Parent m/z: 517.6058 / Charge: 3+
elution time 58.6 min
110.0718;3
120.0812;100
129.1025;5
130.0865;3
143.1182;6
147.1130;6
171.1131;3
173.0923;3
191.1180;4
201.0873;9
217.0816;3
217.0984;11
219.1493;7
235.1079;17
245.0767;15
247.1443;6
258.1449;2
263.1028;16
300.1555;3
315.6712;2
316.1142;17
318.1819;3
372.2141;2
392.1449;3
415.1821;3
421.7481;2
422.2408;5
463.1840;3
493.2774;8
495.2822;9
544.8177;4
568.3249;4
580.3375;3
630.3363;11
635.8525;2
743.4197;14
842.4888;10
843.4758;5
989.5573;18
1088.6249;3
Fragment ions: 120.08 Imm-F, 989.56 y(8), 235.11 a(2), 316.11 int(DEA), 263.10 b(2), 245.08 int(DE), 743.42 y(6), 630.34 y(5), 842.49 y(7), 201.09 int(EA), 495.28 y(8)^2, 493.28 y(4), 143.12 int(AV-CO), 247.14 y(4)^2, 147.11 y(1), 129.10 y(1)-H2O, 422.24 y(3), 544.82 y(9)^2, 415.18 int(DEAV), 300.16 int(EAV), 110.07 Imm-H, 1088.62 y(9), 392.14 b(3), 130.09 y(1)-NH3, 171.11 int(AV), 217.08 int(DE-CO), 173.09 int(EA-CO), 318.18 int(AVF), 580.34 y(10)^2, 463.18 b(4), 421.75 y(7)^2, 372.21 y(6)^2, 635.85 y(11)-H2O^2, 258.14 y(2)-NH3, 315.67 y(5)^2
Best candidate: FDEAVFVLHAFQK - confident, 99%
Calculated mass: 1549.7929 Da
Error: +1.7 ppm
Backbone bonds with an ion: 10 of 12
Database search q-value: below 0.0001
Protein match: Type II toxin-antitoxin system RelE/ParE family toxin (GPY51_24505, A0A6L9JUM5)
Position in protein: 77-89

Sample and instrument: Sample from Photorhabdus laumondii. Enzyme used for proteolysis: trypsin. Spectrometer: Q Exactive.